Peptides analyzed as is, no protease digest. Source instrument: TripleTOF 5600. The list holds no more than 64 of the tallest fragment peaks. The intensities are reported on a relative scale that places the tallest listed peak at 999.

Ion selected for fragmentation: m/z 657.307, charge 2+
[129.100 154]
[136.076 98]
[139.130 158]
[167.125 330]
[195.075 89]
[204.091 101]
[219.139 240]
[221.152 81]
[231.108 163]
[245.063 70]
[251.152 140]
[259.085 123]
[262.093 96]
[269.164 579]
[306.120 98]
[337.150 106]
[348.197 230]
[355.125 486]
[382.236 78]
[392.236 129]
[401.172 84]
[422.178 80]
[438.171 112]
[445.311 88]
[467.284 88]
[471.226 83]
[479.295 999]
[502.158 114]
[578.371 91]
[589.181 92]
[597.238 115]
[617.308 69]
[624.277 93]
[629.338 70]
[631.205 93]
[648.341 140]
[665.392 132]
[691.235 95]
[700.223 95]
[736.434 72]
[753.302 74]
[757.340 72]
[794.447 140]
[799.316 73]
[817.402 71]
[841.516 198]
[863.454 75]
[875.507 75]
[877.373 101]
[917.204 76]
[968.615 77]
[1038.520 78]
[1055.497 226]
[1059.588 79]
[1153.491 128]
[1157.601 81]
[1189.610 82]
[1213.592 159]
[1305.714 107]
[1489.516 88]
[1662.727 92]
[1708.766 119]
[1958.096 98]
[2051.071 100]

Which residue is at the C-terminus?
The residue is leucine or isoleucine (L/I).

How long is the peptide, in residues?
Peptide length = 11 residues.

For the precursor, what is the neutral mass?
1312.599 Da, calculated as (m/z − 1.00728) × 2.

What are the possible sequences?
EENM(ox)ESVPLHL, 0.99

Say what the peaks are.
y(2)	269.164
y(4)	479.295
y(5)	578.371
y(6)	665.392
y(7)	794.447
y(2)-H2O	251.152
y(9)-NH3	1038.520
b(3)-H2O	355.125
b(4)-H2O	502.158
b(5)-H2O	631.205

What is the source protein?
TP53-binding protein 1 (TP53BP1, Q12888), residues 681 to 691.

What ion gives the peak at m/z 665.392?
The peak at m/z 665.392 is y(6): the last 6 residues (SVPLHL), charge 1+.

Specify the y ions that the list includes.
y2, y4, y5, y6 and y7.